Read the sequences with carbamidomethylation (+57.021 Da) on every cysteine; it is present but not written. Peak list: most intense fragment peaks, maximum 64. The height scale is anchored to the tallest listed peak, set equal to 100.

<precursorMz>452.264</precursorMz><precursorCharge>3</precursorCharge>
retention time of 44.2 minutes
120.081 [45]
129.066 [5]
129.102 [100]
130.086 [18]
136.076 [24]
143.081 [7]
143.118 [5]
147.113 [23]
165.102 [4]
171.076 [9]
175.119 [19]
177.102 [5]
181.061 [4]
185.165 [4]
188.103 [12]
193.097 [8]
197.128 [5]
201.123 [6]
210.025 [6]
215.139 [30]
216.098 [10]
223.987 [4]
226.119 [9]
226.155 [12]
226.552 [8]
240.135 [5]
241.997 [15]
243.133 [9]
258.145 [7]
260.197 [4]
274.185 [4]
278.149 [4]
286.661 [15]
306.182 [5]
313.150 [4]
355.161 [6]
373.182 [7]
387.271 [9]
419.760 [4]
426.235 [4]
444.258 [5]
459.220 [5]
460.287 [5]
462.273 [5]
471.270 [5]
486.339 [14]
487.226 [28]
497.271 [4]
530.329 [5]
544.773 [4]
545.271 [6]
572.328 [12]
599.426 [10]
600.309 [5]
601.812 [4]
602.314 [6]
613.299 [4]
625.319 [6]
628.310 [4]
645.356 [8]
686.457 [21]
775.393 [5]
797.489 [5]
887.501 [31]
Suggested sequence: LEPKPSQIAMLK, probability 80%; else something unlisted, probability 20%
Neutral mass: 1353.770 Da
Marked peaks:
120.081 [45] unknown
129.066 [5] unknown
129.102 [100] y1-H2O
130.086 [18] y1-NH3
136.076 [24] unknown
143.081 [7] unknown
143.118 [5] unknown
147.113 [23] y1
165.102 [4] unknown
171.076 [9] unknown
175.119 [19] unknown
177.102 [5] unknown
181.061 [4] unknown
185.165 [4] unknown
188.103 [12] unknown
193.097 [8] unknown
197.128 [5] unknown
201.123 [6] unknown
210.025 [6] unknown
215.139 [30] a2
216.098 [10] unknown
223.987 [4] unknown
226.119 [9] unknown
226.155 [12] unknown
226.552 [8] unknown
240.135 [5] unknown
241.997 [15] unknown
243.133 [9] b2
258.145 [7] unknown
260.197 [4] y2
274.185 [4] unknown
278.149 [4] unknown
286.661 [15] unknown
306.182 [5] unknown
313.150 [4] unknown
355.161 [6] unknown
373.182 [7] unknown
387.271 [9] unknown
419.760 [4] unknown
426.235 [4] unknown
444.258 [5] y8 2+
459.220 [5] unknown
460.287 [5] unknown
462.273 [5] y4
471.270 [5] unknown
486.339 [14] unknown
487.226 [28] unknown
497.271 [4] unknown
530.329 [5] unknown
544.773 [4] unknown
545.271 [6] unknown
572.328 [12] unknown
599.426 [10] unknown
600.309 [5] unknown
601.812 [4] unknown
602.314 [6] unknown
613.299 [4] unknown
625.319 [6] unknown
628.310 [4] unknown
645.356 [8] unknown
686.457 [21] unknown
775.393 [5] unknown
797.489 [5] unknown
887.501 [31] y8

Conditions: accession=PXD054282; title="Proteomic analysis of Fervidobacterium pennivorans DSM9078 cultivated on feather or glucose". Derived from Fervidobacterium pennivorans DSM 9078. Conditions of this sample: strain: DSM 9078; genome: CP003260. Proteins were subjected to digestion with trypsin. Acquired on Orbitrap Exploris 480.